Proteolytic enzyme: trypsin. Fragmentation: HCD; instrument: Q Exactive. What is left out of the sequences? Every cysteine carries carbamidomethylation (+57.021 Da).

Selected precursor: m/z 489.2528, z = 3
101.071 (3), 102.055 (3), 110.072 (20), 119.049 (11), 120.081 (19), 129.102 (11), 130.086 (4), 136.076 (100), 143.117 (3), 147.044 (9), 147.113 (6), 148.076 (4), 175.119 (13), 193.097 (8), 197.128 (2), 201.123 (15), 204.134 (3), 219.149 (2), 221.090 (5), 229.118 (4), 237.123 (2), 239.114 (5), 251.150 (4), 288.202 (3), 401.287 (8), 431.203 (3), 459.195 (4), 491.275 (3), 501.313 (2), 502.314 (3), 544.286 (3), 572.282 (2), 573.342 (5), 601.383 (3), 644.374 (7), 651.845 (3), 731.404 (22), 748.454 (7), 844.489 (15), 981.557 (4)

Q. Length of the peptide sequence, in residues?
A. The peptide has 13 residues.

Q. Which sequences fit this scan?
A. YGYTHLSAGDLLR
Est. probability: 99%

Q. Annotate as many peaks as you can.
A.
mz,ion
175.119,y(1)
288.202,y(2)
401.287,y(3)
573.342,y(5)
644.374,y(6)
731.404,y(7)
844.489,y(8)
981.557,y(9)
491.275,y(9)++
651.845,y(12)++
221.090,b(2)
193.097,a(2)
201.123,int LS
229.118,int DL
239.114,int TH
251.150,int HL
459.195,int GYTH
110.072,immonium H
136.076,immonium Y

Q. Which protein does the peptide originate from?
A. UMP-CMP kinase (CMPK1, H0ZE11), residues 27 to 39.

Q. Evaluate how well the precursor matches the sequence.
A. Calculated m/z: 489.2527; error: +0.3 ppm.